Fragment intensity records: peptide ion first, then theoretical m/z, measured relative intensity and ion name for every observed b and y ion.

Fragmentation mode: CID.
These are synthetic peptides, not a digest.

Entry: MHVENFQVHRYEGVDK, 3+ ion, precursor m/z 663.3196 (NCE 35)
249.112 <1> [b4²⁺] 262.140 <2> [y2] 269.107 <15> [b2] 274.140 <1> [y5²⁺]
306.134 <1> [b5²⁺] 361.208 <1> [y3] 368.175 <5> [b3] 379.668 <1> [b6²⁺]
418.230 <4> [y4] 433.722 <1> [y7²⁺] 493.232 <2> [b8²⁺] 497.218 <2> [b4]
502.251 <2> [y8²⁺] 547.272 <1> [y5] 551.786 <2> [y9²⁺] 611.261 <2> [b5]
615.815 <2> [y10²⁺] 639.812 <3> [b10²⁺] 689.349 <2> [y11²⁺] 710.336 <2> [y6]
721.343 <3> [b11²⁺] 746.371 <9> [y12²⁺] 758.329 <1> [b6] 785.865 <4> [b12²⁺]
810.892 <19> [y13²⁺] 814.375 <2> [b13²⁺] 860.426 <100> [y14²⁺] 863.910 <5> [b14²⁺]
866.437 <2> [y7] 886.388 <2> [b7] 921.423 <16> [b15²⁺] 928.956 <14> [y15²⁺]
985.456 <1> [b8] 1003.496 <1> [y8] 1102.564 <1> [y9] 1122.515 <1> [b9]
1230.623 <1> [y10] 1278.616 <1> [b10] 1377.691 <1> [y11] 1441.679 <1> [b11]
1491.734 <1> [y12] 1627.743 <1> [b13]

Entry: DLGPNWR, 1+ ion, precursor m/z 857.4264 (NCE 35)
286.140 <1> [b3] 361.198 <1> [y2] 383.193 <1> [b4] 475.241 <1> [y3]
497.235 <1> [b5] 572.294 <2> [y4] 629.315 <4> [y5] 683.315 <2> [b6]
742.399 <100> [y6]

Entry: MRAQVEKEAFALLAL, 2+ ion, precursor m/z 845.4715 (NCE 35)
288.149 <2> [b2] 316.223 <1> [y3] 359.186 <1> [b3] 422.229 <1> [b7²⁺]
429.307 <1> [y4] 487.245 <7> [b4] 488.297 <3> [y9²⁺] 500.344 <1> [y5]
522.269 <3> [b9²⁺] 586.313 <13> [b5] 595.803 <3> [b10²⁺] 602.353 <1> [y11²⁺]
631.322 <7> [b11²⁺] 647.413 <1> [y6] 666.382 <8> [y12²⁺] 687.864 <35> [b12²⁺]
715.356 <27> [b6] 718.450 <1> [y7] 744.406 <60> [b13²⁺] 779.924 <100> [b14²⁺]
779.951 <100> [y14²⁺] 972.493 <11> [b8] 975.587 <2> [y9] 1043.530 <10> [b9]
1104.630 <3> [y10] 1190.599 <7> [b10] 1203.698 <1> [y11] 1261.636 <6> [b11]
1331.757 <7> [y12] 1374.720 <2> [b12] 1402.794 <1> [y13] 1487.804 <1> [b13]
1558.841 <1> [b14] 1558.895 <1> [y14]

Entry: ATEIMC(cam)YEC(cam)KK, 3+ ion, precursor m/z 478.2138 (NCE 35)
138.108 <1> [y2²⁺] 147.113 <1> [y1] 173.092 <5> [b2] 218.123 <1> [y3²⁺]
275.208 <1> [y2] 282.644 <1> [y4²⁺] 302.135 <1> [b3] 364.176 <1> [y5²⁺]
415.219 <2> [b4] 435.238 <1> [y3] 444.191 <1> [y6²⁺] 509.711 <8> [y7²⁺]
546.259 <1> [b5] 564.281 <1> [y4] 566.253 <17> [y8²⁺] 630.775 <100> [y9²⁺]
643.764 <1> [b10²⁺] 681.299 <11> [y10²⁺] 706.290 <1> [b6] 727.344 <1> [y5]
887.375 <1> [y6] 998.396 <1> [b8] 1018.415 <1> [y7]

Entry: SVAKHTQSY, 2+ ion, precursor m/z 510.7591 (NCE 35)
182.081 <18> [y1] 187.108 <26> [b2] 258.145 <6> [b3] 262.153 <1> [b5²⁺]
269.113 <47> [y2] 312.677 <4> [b6²⁺] 318.143 <4> [y5²⁺] 376.706 <24> [b7²⁺]
382.190 <4> [y6²⁺] 386.240 <5> [b4] 397.172 <9> [y3] 417.709 <100> [y7²⁺]
420.222 <51> [b8²⁺] 467.243 <12> [y8²⁺] 498.219 <10> [y4] 523.299 <3> [b5]
624.346 <17> [b6] 635.278 <29> [y5] 752.405 <50> [b7] 763.373 <18> [y6]
834.410 <64> [y7] 839.437 <5> [b8] 933.479 <1> [y8]

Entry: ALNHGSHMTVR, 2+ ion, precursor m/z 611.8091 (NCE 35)
175.119 <2> [y1] 185.128 <1> [b2] 247.130 <1> [b5²⁺] 274.187 <3> [y2]
299.171 <2> [b3] 322.171 <1> [y5²⁺] 359.175 <1> [b7²⁺] 375.235 <10> [y3]
394.198 <3> [y7²⁺] 424.695 <1> [b8²⁺] 436.230 <17> [b4] 462.727 <58> [y8²⁺]
475.219 <2> [b9²⁺] 493.252 <24> [b5] 506.276 <15> [y4] 519.749 <73> [y9²⁺]
524.753 <4> [b10²⁺] 576.291 <13> [y10²⁺] 580.284 <10> [b6] 643.334 <21> [y5]
717.343 <7> [b7] 730.366 <26> [y6] 787.388 <100> [y7] 848.383 <8> [b8]
924.447 <26> [y8] 949.431 <3> [b9] 1038.490 <7> [y9] 1048.499 <9> [b10]
1151.574 <1> [y10]

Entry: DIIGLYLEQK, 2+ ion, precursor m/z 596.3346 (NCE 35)
229.118 <25> [b2] 275.171 <4> [y2] 340.684 <1> [y5²⁺] 342.202 <19> [b3]
397.226 <1> [y6²⁺] 399.224 <17> [b4] 404.214 <25> [y3] 425.737 <1> [y7²⁺]
482.279 <98> [y8²⁺] 512.308 <38> [b5] 517.298 <23> [y4] 538.821 <1> [y9²⁺]
675.371 <16> [b6] 680.361 <77> [y5] 788.455 <32> [b7] 793.445 <16> [y6]
850.467 <100> [y7] 917.498 <10> [b8] 963.551 <48> [y8] 1045.556 <10> [b9]
1076.635 <1> [y9]

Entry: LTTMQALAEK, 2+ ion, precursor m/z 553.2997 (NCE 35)
215.139 <28> [b2] 266.160 <1> [y5²⁺] 276.155 <8> [y2] 316.187 <2> [b3]
330.190 <1> [y6²⁺] 347.193 <34> [y3] 446.234 <26> [y8²⁺] 447.227 <6> [b4]
460.277 <18> [y4] 496.758 <7> [y9²⁺] 531.314 <27> [y5] 575.286 <8> [b5]
646.323 <8> [b6] 659.372 <30> [y6] 759.407 <18> [b7] 790.413 <22> [y7]
830.444 <8> [b8] 891.460 <100> [y8] 959.487 <13> [b9] 992.508 <9> [y9]

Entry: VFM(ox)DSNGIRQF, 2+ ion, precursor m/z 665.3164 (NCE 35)
247.144 <6> [b2] 294.145 <8> [y2] 394.180 <7> [b3] 411.217 <1> [y7²⁺]
450.246 <100> [y3] 468.730 <1> [y8²⁺] 509.206 <13> [b4] 518.748 <5> [b9²⁺]
542.248 <30> [y9²⁺] 563.330 <10> [y4] 582.777 <46> [b10²⁺] 596.238 <9> [b5]
615.782 <24> [y10²⁺] 620.352 <25> [y5] 710.281 <8> [b6] 734.394 <16> [y6]
767.303 <6> [b7] 821.426 <15> [y7] 880.387 <30> [b8] 936.453 <28> [y8]
1036.488 <31> [b9] 1083.489 <20> [y9] 1164.547 <2> [b10] 1230.557 <1> [y10]

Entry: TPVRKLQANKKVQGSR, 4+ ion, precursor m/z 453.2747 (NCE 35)
175.119 <2> [y1] 199.108 <2> [b2] 224.119 <1> [y4²⁺] 225.470 <1> [y6³⁺]
227.642 <1> [b4²⁺] 232.490 <1> [b6³⁺] 262.151 <1> [y2] 273.653 <5> [y5²⁺]
275.176 <1> [b7³⁺] 291.690 <1> [b5²⁺] 298.176 <2> [b3] 306.182 <1> [y8³⁺]
319.172 <15> [y3] 329.861 <3> [y9³⁺] 337.701 <11> [y6²⁺] 348.232 <5> [b6²⁺]
372.548 <4> [y10³⁺] 412.261 <4> [b7²⁺] 447.231 <3> [y4] 452.941 <1> [y12³⁺]
454.277 <1> [b4] 455.289 <1> [b12³⁺] 458.770 <5> [y8²⁺] 494.288 <36> [y9²⁺]
504.801 <8> [b9²⁺] 504.974 <8> [y13³⁺] 516.983 <1> [b14³⁺] 546.299 <39> [y5]
558.318 <8> [y10²⁺] 568.849 <19> [b10²⁺] 570.348 <100> [y15³⁺] 582.372 <12> [b5]
614.860 <7> [y11²⁺] 632.896 <12> [b11²⁺] 674.394 <10> [y6] 678.907 <2> [y12²⁺]
682.430 <2> [b12²⁺] 695.456 <3> [b6] 746.460 <1> [b13²⁺] 756.958 <1> [y13²⁺]
774.970 <1> [b14²⁺] 802.489 <1> [y7] 806.492 <1> [y14²⁺] 818.486 <1> [b15²⁺]
823.515 <1> [b7] 894.552 <1> [b8] 916.532 <1> [y8] 987.569 <1> [y9]
1008.595 <1> [b9] 1136.690 <1> [b10]

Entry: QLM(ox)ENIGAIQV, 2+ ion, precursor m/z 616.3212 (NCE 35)
242.150 <25> [b2] 246.145 <42> [y2] 359.229 <28> [y3] 389.185 <4> [b3]
430.266 <4> [y4] 487.287 <43> [y5] 518.228 <4> [b4] 600.372 <13> [y6]
632.271 <11> [b5] 714.414 <3> [y7] 745.355 <60> [b6] 802.376 <8> [b7]
843.457 <4> [y8] 873.413 <84> [b8] 986.498 <100> [b9] 990.492 <1> [y9]
1103.577 <1> [y10] 1114.556 <2> [b10]

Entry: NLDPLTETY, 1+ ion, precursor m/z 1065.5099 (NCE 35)
343.161 <1> [b3] 412.171 <1> [y3] 440.214 <2> [b4] 513.219 <2> [y4]
553.298 <10> [b5] 626.303 <1> [y5] 654.346 <21> [b6] 723.356 <91> [y6]
783.388 <93> [b7] 838.383 <18> [y7] 884.436 <100> [b8] 951.467 <1> [y8]

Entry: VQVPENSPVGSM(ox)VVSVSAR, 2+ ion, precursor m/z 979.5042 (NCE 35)
327.203 <1> [b3] 333.188 <3> [y3] 424.255 <1> [b4] 432.257 <1> [y4]
476.250 <1> [y9²⁺] 504.761 <1> [y10²⁺] 519.289 <9> [y5] 553.298 <1> [b5]
554.295 <1> [y11²⁺] 602.821 <1> [y12²⁺] 618.357 <3> [y6] 646.337 <1> [y13²⁺]
667.341 <1> [b6] 703.359 <1> [y14²⁺] 717.425 <2> [y7] 754.373 <4> [b7]
767.880 <1> [y15²⁺] 816.406 <100> [y16²⁺] 851.426 <1> [b8] 864.461 <1> [y8]
865.941 <26> [y17²⁺] 929.970 <1> [y18²⁺] 950.494 <4> [b9] 951.493 <2> [y9]
1007.516 <1> [b10] 1008.514 <8> [y10] 1094.548 <1> [b11] 1107.583 <1> [y11]
1204.635 <17> [y12] 1241.583 <1> [b12] 1291.667 <5> [y13] 1340.651 <2> [b13]
1405.710 <2> [y14] 1439.720 <6> [b14] 1526.752 <1> [b15] 1534.753 <1> [y15]
1625.820 <4> [b16] 1631.806 <12> [y16] 1712.852 <1> [b17] 1730.874 <1> [y17]
1783.890 <1> [b18]

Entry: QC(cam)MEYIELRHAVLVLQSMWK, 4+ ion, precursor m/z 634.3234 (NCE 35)
232.620 <1> [y3²⁺] 276.136 <3> [y4²⁺] 289.096 <5> [b2] 333.192 <13> [y2]
340.165 <5> [y5²⁺] 396.707 <23> [y6²⁺] 420.137 <1> [b3] 437.913 <1> [y11³⁺]
446.241 <13> [y7²⁺] 454.209 <4> [b10³⁺] 464.233 <10> [y3] 477.888 <14> [b11³⁺]
510.911 <43> [b12³⁺] 527.641 <4> [y13³⁺] 548.606 <59> [b13³⁺] 549.180 <30> [b4]
551.265 <60> [y4] 552.318 <24> [y9²⁺] 570.656 <10> [y14³⁺] 581.629 <96> [b14³⁺]
608.350 <14> [y15³⁺] 612.281 <26> [b9²⁺] 656.366 <20> [y11²⁺] 662.705 <37> [y16³⁺]
679.323 <93> [y5] 691.020 <12> [b17³⁺] 712.243 <5> [b5] 716.329 <21> [b11²⁺]
734.416 <4> [y12²⁺] 734.700 <4> [b18³⁺] 765.863 <57> [b12²⁺] 790.958 <20> [y13²⁺]
792.407 <100> [y6] 796.727 <6> [b19³⁺] 802.743 <2> [y19³⁺] 822.405 <62> [b13²⁺]
825.327 <4> [b6] 855.480 <5> [y14²⁺] 871.939 <52> [b14²⁺] 891.476 <43> [y7]
912.022 <2> [y15²⁺] 928.482 <10> [b15²⁺] 954.370 <3> [b7] 992.511 <2> [b16²⁺]
993.553 <3> [y16²⁺] 1004.560 <25> [y8] 1036.027 <1> [b17²⁺] 1058.075 <1> [y17²⁺]
1067.454 <4> [b8] 1103.628 <3> [y9] 1123.595 <1> [y18²⁺] 1174.665 <1> [y10]
1194.587 <1> [b19²⁺] 1530.719 <1> [b12]